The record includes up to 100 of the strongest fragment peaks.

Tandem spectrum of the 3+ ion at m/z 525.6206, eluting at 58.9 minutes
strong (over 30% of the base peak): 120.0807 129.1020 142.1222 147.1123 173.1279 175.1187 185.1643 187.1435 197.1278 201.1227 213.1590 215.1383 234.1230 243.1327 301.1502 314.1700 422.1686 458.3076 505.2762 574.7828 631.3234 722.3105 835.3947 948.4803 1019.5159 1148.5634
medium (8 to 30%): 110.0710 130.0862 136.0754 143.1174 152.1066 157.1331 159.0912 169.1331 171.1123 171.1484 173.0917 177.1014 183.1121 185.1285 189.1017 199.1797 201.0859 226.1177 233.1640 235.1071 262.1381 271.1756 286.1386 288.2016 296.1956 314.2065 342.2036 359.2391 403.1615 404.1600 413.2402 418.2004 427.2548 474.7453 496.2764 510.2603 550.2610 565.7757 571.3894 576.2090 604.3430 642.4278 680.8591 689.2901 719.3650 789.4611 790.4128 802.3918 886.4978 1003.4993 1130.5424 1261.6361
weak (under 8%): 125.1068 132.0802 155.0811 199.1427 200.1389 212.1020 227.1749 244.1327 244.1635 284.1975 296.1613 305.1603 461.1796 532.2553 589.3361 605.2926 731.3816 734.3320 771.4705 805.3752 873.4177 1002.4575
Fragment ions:
129.1020,y(1)-H2O
130.0862,y(1)-NH3
147.1123,y(1)
157.1331,int AL-CO
173.0917,int EA-CO
173.1279,int TV-CO
183.1121,int TV-H2O
185.1285,int AL
185.1643,int VL-CO
187.1435,a(2)
197.1278,b(2)-H2O
199.1797,int LL-CO
201.0859,int EA
201.1227,int TV
213.1590,int VL
215.1383,b(2)
227.1749,int LL
243.1327,int LE
262.1381,y(2)
286.1386,int LD[+57.0215]
296.1613,int LEA-H2O
296.1956,b(3)-H2O
301.1502,int D[+57.0215]K
314.1700,int LEA
314.2065,b(3)
342.2036,int VLE
404.1600,y(3)-H2O
413.2402,int VLEA
418.2004,y(6)++
422.1686,y(3)
427.2548,int LEAL
461.1796,int D[+57.0215]KC[+57.0215]
474.7453,y(7)++
510.2603,y(8)++
532.2553,y(4)-H2O
550.2610,y(4)
565.7757,y(9)-H2O++
574.7828,y(9)++
576.2090,int D[+57.0215]KC[+57.0215]D
631.3234,y(10)++
680.8591,y(11)++
722.3105,y(5)
731.3816,y(12)++
835.3947,y(6)
948.4803,y(7)
1019.5159,y(8)
1130.5424,y(9)-H2O
1148.5634,y(9)
1261.6361,y(10)
ID: ITVLEALLD[+57.0215]KC[+57.0215]DK (prob. 0.90)
Modified residues: carbamidomethylation on D9 and carbamidomethylation on C11
Elemental formula: C68H119N17O23S
Calculated mass: 1573.8385 Da
Precursor mass error: +0.9 ppm
Backbone bonds with an ion: 12 of 12
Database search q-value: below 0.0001
Taxon: Phaeodactylum tricornutum
Measured neutral mass: 1573.840 Da

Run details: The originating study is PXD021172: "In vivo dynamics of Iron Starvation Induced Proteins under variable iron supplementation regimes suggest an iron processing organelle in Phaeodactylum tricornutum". Sample origin: Phaeodactylum tricornutum. The sample: material: cells. The protein sample was treated with trypsin for digestion. These spectra were measured on Q Exactive Plus.